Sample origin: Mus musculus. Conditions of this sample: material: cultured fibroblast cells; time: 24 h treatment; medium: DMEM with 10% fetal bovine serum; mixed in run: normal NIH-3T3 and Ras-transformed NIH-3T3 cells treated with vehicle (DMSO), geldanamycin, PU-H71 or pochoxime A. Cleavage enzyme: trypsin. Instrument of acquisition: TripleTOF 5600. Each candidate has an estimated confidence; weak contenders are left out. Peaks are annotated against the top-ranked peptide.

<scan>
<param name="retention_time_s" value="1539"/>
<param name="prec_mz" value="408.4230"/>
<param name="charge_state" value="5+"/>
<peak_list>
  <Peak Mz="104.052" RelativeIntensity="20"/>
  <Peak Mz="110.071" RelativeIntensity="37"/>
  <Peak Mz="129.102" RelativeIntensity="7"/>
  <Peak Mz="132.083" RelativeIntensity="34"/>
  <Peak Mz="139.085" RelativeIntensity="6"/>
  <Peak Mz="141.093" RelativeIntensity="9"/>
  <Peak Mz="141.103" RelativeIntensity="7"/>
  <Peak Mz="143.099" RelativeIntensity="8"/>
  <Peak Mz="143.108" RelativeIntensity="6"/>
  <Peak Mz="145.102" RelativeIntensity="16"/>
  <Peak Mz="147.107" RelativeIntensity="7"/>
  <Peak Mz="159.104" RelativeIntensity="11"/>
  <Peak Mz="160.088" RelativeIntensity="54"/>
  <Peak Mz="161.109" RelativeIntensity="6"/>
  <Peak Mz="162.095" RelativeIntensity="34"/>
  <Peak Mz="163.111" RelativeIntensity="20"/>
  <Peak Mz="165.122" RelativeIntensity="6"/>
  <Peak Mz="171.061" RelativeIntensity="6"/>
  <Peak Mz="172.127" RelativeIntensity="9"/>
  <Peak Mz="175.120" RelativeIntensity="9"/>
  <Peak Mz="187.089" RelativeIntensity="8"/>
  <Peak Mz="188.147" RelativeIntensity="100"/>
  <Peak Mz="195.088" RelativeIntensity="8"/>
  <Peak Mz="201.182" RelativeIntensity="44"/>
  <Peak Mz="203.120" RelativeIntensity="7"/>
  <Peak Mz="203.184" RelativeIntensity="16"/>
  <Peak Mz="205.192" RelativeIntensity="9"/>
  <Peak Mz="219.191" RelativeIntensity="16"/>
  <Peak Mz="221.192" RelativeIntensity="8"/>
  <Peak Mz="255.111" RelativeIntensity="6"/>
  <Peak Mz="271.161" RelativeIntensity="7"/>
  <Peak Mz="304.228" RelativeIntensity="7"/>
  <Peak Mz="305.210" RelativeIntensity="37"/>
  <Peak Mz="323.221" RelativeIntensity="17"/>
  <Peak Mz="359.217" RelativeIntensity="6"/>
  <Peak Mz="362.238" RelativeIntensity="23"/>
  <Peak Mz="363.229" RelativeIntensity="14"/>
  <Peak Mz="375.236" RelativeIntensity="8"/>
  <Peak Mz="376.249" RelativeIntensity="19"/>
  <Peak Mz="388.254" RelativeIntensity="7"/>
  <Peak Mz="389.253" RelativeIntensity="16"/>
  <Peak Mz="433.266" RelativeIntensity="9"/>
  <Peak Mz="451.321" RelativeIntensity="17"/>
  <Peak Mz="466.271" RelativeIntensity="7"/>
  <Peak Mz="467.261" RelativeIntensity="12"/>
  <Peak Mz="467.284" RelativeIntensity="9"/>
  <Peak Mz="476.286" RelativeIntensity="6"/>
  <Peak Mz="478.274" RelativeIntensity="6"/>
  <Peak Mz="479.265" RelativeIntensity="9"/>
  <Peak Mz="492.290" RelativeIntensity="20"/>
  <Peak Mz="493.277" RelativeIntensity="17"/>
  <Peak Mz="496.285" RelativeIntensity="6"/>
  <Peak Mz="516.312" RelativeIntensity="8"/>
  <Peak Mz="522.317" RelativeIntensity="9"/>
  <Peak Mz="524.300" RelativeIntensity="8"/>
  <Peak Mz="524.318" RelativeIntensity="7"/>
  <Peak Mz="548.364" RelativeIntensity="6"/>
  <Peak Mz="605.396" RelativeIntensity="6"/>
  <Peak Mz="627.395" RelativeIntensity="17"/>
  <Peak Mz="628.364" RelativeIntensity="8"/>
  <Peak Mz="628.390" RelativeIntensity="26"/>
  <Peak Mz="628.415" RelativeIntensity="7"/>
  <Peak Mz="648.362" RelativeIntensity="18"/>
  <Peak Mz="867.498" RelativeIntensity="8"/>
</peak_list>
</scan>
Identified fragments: 451.321 y1, 548.364 y2, 605.396 y3, 376.249 b1, 433.266 b2, 648.362 b4, 516.312 b3-H2O, 104.052 immonium M, 110.071 immonium H, 305.210 tag ion
Interpretation: [iTRAQ8plex]-AGTNMMMVGVHGPK[iTRAQ8plex]
Match confidence: fairly confident
Also possible: none
Modified residues: an iTRAQ 8-plex tag on the N-terminus and an iTRAQ 8-plex tag on K14
Mass error: +0.1 ppm
Bonds covered: 6 of 13
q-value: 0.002
From protein: Filamin-C (Flnc, Q8VHX6)
Taxon: Mus musculus
Precursor neutral mass: 2037.079 Da
Residues the ladder does not order: T3-N4, M5-H11